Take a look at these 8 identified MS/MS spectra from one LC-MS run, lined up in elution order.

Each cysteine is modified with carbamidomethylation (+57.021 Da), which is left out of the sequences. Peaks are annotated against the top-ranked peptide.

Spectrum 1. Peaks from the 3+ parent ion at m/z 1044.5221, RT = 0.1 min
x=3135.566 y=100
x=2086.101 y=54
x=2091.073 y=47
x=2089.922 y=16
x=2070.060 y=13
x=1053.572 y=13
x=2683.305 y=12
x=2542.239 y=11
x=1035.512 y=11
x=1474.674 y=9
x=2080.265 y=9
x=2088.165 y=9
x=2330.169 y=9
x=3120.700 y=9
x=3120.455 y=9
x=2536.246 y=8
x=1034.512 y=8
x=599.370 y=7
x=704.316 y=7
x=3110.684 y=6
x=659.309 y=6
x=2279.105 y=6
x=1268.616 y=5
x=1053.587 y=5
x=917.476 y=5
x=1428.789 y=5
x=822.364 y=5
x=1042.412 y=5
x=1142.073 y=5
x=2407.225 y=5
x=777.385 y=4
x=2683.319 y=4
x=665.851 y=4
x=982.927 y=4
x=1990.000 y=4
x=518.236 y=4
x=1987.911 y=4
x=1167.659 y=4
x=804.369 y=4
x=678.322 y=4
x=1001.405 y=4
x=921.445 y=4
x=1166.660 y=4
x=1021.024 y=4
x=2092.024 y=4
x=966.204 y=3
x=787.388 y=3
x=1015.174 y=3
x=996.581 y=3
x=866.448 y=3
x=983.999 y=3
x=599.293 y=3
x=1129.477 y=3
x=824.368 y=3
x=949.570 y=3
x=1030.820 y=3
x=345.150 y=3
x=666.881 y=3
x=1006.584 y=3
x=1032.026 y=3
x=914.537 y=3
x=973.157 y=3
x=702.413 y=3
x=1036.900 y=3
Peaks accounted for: 804.369 y7, 917.476 y8 +I, 665.851 y12^2+, 2279.105 y20, 2407.225 y21 +K, 2536.246 y22 +E, 1268.616 y22^2+, 2683.305 y23 +F, 1474.674 b12, 787.388 b13^2+ +V, 1987.911 b17, 2542.239 b22, 921.445 b16-NH3^2+
Call: AYTLFEKDDEYVVIDGEVKIVDEQTGR
Probability correct: 90%
Alternatives: none
Chemical formula: C139H215N33O49; Calculated monoisotopic mass: 3130.5346 Da; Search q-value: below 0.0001; Protein's organism: Chryseobacterium nematophagum; Precursor neutral mass: 3130.544 Da
Likely co-fragmented peptide: LMDEGIYVIGFFYPVVPK/2 at m/z 1044.05, with 659.309 b6, 822.364 b7, 1053.572 y9, 1166.660 y10, 1428.789 y12

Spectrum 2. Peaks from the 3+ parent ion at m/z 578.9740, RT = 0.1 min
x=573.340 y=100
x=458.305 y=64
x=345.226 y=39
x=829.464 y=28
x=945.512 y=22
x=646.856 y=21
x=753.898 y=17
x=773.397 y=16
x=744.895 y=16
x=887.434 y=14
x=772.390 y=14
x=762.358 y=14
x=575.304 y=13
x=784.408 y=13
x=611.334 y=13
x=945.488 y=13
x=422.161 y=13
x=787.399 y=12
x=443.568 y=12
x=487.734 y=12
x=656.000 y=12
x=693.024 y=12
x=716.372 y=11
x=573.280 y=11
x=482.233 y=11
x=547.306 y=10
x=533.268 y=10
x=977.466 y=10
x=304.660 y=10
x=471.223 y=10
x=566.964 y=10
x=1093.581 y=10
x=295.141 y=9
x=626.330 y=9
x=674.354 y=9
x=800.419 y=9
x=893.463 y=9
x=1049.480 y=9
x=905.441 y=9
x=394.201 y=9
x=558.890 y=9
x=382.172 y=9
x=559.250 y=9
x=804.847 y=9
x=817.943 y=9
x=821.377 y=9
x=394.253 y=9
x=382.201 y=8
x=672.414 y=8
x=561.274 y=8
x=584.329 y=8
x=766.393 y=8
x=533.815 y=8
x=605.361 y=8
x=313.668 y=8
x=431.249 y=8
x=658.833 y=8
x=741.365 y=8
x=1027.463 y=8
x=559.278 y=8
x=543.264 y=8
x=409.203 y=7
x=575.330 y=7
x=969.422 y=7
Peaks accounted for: 345.226 y3 +AVR, 458.305 y4 +I, 573.340 y5 +D, 672.414 y6 +V, 945.488 y9 +DAS, 753.898 y14^2+, 905.441 b8, 744.895 y14-H2O^2+, 772.390 b7-H2O, 773.397 b7-NH3, 887.434 b8-H2O, 573.280 b11-NH3^2+
Call: EVNTAKFDASVDIAVR
Probability correct: 90%
Alternatives: none
Chemical formula: C75H123N21O26; Calculated monoisotopic mass: 1733.8948 Da; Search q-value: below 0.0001; Protein's organism: Chryseobacterium nematophagum; Precursor neutral mass: 1733.900 Da

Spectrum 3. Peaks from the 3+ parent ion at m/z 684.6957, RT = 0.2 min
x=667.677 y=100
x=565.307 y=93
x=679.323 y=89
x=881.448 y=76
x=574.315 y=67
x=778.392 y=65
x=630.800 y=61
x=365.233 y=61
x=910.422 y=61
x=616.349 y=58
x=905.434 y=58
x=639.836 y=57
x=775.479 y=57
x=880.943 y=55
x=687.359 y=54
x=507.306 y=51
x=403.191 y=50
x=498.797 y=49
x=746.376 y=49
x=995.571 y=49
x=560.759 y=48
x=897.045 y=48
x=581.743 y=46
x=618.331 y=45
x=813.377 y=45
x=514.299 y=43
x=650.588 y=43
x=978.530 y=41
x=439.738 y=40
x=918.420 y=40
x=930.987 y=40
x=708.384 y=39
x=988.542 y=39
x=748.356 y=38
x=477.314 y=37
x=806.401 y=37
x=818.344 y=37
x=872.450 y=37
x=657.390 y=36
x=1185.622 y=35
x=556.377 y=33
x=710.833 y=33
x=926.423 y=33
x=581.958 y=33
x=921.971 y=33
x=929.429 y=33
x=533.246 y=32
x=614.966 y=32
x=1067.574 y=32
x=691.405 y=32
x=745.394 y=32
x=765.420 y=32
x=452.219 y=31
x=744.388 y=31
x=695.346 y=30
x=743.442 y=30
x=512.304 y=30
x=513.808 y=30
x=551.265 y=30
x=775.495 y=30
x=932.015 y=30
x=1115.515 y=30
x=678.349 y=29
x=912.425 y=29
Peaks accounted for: 452.219 y3 +YNR, 565.307 y4 +I, 910.422 y7 +SEE, 477.314 b4, 775.479 b8, 995.571 b10 +YG, 744.388 b14^2+, 403.191 y6-H2O^2+
Call: IHLLIGGAYGFSEEIYNR
Probability correct: 90%
Alternatives: none
Chemical formula: C95H142N24O27; Calculated monoisotopic mass: 2051.0476 Da; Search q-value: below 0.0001; Protein's organism: Chryseobacterium nematophagum; Precursor neutral mass: 2051.065 Da

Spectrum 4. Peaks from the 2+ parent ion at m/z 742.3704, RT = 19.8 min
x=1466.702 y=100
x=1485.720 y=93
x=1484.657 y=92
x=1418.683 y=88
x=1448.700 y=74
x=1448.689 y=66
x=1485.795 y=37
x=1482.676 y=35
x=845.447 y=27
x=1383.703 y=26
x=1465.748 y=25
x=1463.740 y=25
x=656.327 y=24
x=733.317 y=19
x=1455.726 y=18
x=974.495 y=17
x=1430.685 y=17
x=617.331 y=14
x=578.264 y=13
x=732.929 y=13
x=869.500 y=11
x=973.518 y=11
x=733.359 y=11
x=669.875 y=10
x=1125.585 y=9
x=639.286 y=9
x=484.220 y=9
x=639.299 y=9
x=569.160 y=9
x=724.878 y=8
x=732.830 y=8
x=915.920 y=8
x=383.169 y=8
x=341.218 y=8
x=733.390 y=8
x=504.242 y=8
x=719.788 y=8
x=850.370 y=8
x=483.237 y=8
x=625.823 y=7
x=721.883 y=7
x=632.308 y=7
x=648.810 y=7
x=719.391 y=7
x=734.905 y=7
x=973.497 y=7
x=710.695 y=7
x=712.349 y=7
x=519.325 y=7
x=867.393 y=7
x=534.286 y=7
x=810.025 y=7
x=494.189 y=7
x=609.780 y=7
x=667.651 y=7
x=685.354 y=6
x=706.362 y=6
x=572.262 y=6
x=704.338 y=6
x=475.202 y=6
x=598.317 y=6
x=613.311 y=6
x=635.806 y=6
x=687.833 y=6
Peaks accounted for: 617.331 y5, 845.447 y7 +ID, 973.497 y8 +Q, 656.327 y11^2+ +SNH, 639.286 b6, 867.393 b8 +ID, 850.370 b8-NH3, 733.359 prec-H2O^2+
Call: TASNHQIDISNQR
Probability correct: 90%
Alternatives: none
Chemical formula: C59H98N22O23; Calculated monoisotopic mass: 1482.7175 Da; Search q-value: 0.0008; Protein's organism: Chryseobacterium nematophagum; Precursor neutral mass: 1482.726 Da

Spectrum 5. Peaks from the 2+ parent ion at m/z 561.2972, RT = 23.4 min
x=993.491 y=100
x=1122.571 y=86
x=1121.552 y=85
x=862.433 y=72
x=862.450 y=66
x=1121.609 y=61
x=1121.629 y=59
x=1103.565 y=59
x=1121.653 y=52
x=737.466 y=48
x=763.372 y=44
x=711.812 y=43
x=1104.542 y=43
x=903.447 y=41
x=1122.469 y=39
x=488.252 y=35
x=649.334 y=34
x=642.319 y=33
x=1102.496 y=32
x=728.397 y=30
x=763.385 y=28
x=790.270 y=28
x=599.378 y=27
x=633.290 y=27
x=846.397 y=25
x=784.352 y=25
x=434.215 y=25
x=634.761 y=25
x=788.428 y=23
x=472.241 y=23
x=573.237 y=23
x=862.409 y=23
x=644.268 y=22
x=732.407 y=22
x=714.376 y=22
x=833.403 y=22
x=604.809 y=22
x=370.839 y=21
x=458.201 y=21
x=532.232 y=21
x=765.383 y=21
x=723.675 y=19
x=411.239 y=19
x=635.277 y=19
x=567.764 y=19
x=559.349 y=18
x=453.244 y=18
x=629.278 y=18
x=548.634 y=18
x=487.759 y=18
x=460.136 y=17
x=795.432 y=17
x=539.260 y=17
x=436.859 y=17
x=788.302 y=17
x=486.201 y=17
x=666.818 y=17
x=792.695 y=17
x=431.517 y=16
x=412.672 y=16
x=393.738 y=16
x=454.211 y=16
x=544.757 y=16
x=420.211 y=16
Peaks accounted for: 649.334 y5, 763.372 y6 +N, 862.450 y7 +V, 993.491 y8 +M
Call: KMVNEMITR
Probability correct: 90%
Alternatives: none
Chemical formula: C46H84N14O14S2; Calculated monoisotopic mass: 1120.5733 Da; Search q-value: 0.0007; Protein's organism: Chryseobacterium nematophagum; Precursor neutral mass: 1120.580 Da

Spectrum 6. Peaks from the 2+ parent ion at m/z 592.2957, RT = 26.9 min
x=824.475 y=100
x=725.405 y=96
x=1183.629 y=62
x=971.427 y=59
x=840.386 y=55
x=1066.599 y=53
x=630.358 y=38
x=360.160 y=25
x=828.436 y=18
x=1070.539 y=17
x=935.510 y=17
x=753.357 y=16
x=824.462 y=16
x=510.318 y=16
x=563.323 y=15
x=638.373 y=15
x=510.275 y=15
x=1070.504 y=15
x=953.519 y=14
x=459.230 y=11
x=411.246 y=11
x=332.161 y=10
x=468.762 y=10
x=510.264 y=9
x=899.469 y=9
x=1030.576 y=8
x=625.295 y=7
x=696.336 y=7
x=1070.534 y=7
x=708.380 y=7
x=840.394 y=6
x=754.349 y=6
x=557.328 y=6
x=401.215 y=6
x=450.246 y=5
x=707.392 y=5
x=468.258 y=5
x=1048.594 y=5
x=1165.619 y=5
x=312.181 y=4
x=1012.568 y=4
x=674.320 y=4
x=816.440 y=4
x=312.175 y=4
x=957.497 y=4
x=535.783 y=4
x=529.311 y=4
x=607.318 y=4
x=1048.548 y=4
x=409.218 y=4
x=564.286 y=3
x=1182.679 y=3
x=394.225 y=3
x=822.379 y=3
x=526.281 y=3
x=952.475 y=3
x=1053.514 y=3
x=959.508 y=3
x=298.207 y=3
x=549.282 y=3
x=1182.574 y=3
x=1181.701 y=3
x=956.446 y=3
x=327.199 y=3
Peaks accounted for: 409.218 y3 +YAR, 510.264 y4 +T, 625.295 y5 +D, 696.336 y6 +A, 753.357 y7 +G, 840.386 y8 +S, 971.427 y9 +M, 1070.504 y10 +V, 674.320 b7, 822.379 y8-H2O
Call: IVMSGADTYAR
Probability correct: 99%
Alternatives: none
Chemical formula: C50H82N14O17S; Calculated monoisotopic mass: 1182.5703 Da; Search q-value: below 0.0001; Protein's organism: Chryseobacterium nematophagum; Precursor neutral mass: 1182.577 Da

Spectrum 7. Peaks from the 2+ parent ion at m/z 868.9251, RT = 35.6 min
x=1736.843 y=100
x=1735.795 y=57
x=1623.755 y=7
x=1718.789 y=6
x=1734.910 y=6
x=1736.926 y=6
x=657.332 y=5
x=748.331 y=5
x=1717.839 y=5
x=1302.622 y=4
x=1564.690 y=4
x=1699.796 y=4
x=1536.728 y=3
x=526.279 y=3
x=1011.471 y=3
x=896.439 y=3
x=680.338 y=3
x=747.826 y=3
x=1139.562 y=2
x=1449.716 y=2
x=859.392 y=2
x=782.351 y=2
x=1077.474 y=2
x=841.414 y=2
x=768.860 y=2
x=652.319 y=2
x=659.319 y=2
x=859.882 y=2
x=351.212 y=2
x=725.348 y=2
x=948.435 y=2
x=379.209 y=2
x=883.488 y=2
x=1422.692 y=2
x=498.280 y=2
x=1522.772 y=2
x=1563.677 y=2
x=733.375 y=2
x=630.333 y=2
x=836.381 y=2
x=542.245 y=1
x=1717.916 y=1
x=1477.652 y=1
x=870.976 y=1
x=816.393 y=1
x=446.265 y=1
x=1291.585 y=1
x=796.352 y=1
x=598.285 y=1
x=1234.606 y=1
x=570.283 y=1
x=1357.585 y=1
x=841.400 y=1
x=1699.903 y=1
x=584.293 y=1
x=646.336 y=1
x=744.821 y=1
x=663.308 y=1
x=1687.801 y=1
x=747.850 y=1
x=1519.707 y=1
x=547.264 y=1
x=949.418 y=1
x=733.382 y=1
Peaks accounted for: 446.265 y4, 646.336 y6 +AE, 733.375 y7 +S, 896.439 y8 +Y, 1011.471 y9 +D, 1139.562 y10 +K, 570.283 y10^2+, 1302.622 y11 +Y, 1449.716 y12 +F, 725.348 y12^2+, 1536.728 y13 +S, 768.860 y13^2+, 1623.755 y14 +S, 598.285 b5, 841.414 b7 +KD, 1291.585 b11, 1519.707 b13 +LD, 1736.843 prec
Call: LSSFYKDYSAELDAK
Probability correct: 90%
Alternatives: none
Chemical formula: C79H117N17O27; Calculated monoisotopic mass: 1735.8305 Da; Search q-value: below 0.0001; Protein's organism: Chryseobacterium nematophagum; Precursor neutral mass: 1735.836 Da
Likely co-fragmented peptide: GLAHFMEHMNFNGTK/2 at m/z 867.40, with 379.209 b4, 526.279 b5, 680.338 y6, 948.435 y8

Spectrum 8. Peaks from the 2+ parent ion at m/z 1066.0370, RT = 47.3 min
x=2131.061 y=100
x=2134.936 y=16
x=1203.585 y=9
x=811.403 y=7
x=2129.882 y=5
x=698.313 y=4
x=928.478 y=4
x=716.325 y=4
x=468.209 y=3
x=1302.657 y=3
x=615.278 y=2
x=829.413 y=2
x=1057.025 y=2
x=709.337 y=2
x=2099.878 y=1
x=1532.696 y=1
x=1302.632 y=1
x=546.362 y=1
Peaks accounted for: 546.362 y5, 1203.585 y11, 1302.657 y12 +V, 468.209 b4, 615.278 b5 +F, 716.325 b6 +T, 829.413 b7 +L, 928.478 b8 +V, 698.313 b6-H2O, 811.403 b7-H2O, 1057.025 prec-H2O^2+, 2131.061 prec
Call: (-17.03)-QEQVFTLVPDNESDLKTGK
Probability correct: 90%
Alternatives: none
Chemical formula: C93H147N23O34; Calculated monoisotopic mass: 2130.0481 Da; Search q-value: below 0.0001; Protein's organism: Chryseobacterium nematophagum; Precursor neutral mass: 2130.059 Da

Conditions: Species sampled: Chryseobacterium nematophagum. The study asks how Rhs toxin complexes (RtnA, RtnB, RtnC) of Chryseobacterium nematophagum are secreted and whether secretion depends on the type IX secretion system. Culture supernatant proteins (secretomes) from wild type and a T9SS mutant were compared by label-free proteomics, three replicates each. Sample details: material: culture supernatant (secreted proteins); time: overnight culture; extract: TCA precipitation. Peptides were generated by digestion with trypsin. Data acquired on timsTOF HT.